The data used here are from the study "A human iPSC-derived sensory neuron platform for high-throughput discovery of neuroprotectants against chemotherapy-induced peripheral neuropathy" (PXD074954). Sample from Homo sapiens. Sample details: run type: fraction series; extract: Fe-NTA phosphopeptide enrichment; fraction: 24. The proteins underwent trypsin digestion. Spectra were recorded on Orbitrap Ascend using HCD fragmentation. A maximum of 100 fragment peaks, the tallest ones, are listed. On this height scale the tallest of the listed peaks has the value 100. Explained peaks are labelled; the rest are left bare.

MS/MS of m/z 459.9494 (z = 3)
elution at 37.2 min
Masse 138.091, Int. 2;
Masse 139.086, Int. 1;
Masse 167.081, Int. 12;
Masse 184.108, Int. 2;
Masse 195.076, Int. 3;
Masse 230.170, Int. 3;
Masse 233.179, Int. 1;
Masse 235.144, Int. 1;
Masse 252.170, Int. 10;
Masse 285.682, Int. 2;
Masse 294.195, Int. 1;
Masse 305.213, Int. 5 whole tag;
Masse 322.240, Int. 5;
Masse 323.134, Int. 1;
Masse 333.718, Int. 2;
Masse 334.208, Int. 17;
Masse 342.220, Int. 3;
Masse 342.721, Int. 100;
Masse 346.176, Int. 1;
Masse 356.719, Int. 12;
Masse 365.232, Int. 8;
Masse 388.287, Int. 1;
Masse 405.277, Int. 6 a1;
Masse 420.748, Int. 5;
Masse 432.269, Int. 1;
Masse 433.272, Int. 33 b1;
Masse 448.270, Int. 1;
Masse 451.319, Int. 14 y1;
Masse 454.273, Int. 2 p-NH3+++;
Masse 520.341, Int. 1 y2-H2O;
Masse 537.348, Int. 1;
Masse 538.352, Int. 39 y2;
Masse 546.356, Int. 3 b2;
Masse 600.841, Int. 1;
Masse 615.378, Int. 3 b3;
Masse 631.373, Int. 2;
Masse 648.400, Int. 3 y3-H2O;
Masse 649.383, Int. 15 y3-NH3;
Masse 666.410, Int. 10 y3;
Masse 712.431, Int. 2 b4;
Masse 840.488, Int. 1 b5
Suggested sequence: [+304.2071]-QLS[-18.0106]PQSK[+304.2071]
Chance of being right: 0.90
Lower-ranked matches: none
Monoisotopic mass: 1376.8273 Da; Matched intensity: 40%; Source protein: Zinc finger CCCH domain-containing protein 18 (ZC3H18, Q86VM9); Protein positions: 891-897; Taxon: Homo sapiens